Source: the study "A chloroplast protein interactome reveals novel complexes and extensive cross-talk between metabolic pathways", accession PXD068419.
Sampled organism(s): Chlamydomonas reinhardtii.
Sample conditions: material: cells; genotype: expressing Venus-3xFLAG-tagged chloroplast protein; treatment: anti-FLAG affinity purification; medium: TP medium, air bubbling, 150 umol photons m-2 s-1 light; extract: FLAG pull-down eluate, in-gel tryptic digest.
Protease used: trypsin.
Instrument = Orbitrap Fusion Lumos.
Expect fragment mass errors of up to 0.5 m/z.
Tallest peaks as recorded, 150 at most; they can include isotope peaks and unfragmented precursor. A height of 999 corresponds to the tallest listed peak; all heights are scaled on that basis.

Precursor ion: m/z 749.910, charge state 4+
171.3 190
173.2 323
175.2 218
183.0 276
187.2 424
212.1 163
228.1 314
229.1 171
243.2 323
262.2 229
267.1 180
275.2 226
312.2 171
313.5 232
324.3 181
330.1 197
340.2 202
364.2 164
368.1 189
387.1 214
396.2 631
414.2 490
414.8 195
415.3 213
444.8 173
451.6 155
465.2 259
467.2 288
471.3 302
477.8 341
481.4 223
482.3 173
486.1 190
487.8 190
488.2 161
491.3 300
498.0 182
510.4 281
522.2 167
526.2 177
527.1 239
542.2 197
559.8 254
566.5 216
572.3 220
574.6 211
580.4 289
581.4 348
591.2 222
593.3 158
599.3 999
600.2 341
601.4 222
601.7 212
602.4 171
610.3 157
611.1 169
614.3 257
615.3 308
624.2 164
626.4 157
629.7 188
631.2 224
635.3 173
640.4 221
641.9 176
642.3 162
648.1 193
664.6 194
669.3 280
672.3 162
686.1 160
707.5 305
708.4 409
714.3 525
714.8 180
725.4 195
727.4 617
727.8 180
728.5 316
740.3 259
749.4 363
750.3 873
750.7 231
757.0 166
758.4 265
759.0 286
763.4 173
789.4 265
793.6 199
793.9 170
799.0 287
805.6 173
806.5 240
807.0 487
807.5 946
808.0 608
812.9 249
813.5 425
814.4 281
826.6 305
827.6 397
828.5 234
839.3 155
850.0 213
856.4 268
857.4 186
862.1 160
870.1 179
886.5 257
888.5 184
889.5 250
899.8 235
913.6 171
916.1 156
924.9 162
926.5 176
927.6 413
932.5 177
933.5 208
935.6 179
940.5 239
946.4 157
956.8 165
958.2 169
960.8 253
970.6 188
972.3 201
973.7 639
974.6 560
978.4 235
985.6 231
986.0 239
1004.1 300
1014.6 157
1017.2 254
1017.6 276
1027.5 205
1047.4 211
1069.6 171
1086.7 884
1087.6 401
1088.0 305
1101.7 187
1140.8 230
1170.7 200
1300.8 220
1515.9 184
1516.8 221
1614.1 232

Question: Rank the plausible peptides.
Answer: INNQNGSAGNLTTVPTNTILFVKPNLGAK
Match confidence: 0.99

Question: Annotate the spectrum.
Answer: y6 599.3 | y10 1086.7 | y9 973.7 | y7 727.4 | y15^2 807.0 | y10 M+1 1087.6 | y6-H2O 581.4 | y6 M+1 600.2 | b2 228.1 | y8 826.6 | b9 856.4 | y14^2 758.4 | b18^2 899.8 | y3 275.2 | y12 1300.8 | b10 970.6 | b9 M+1 857.4 | y14 1515.9 | b3-H2O 324.3

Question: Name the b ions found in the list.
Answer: b2, b9, b10 and b18.

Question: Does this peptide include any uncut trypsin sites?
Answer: None.

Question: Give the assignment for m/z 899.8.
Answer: It is b18^2 at m/z 899.8: the first 18 residues (INNQNGSAGNLTTVPTNT), charge 2+.